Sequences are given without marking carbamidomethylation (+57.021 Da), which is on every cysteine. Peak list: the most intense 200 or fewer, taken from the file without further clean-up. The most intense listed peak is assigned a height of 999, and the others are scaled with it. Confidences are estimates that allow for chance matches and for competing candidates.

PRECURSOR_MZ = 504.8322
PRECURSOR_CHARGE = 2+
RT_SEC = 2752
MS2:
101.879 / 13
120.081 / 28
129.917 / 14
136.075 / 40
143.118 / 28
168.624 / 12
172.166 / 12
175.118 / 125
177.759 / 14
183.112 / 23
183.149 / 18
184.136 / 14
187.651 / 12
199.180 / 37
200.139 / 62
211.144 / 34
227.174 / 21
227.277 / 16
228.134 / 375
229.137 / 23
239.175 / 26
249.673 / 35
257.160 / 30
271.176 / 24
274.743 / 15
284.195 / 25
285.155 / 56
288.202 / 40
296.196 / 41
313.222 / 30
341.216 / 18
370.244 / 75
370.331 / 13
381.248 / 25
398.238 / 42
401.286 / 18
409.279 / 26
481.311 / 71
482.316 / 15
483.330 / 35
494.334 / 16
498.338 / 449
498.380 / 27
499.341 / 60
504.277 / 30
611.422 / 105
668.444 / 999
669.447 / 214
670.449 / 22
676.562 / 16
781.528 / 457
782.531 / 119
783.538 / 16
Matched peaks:
175.12,y1 +R
288.20,y2 +I
401.29,y3 +L
498.34,y4 +P
611.42,y5 +L
668.44,y6 +G
781.53,y7 +L
228.13,b3 +GGI
341.22,b4 +L
398.24,b5 +G
271.18,y2-NH3
481.31,y4-NH3
200.14,a3
313.22,a4
370.24,a5
183.15,LP-CO internal
199.18,IL-CO internal
211.14,LP internal
227.17,IL internal
284.20,GIL internal
381.25,LGLP internal
229.14,b3 13C
482.32,y4-NH3 13C
499.34,y4 13C
669.45,y6 13C
670.45,y6 13C2
782.53,y7 13C
783.54,y7 13C2
Proposed sequence: GGILGLPLIR
Assignment confidence: confident
Monoisotopic mass: 1007.6492 Da
Error: +0.7 ppm
Explained intensity: 86%
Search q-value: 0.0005
Measured neutral mass: 1007.650 Da

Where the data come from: Conditions of this sample: organism: Homo sapiens; material: ancient dental calculus; protein fraction: insoluble (GuHCl). Protease: trypsin.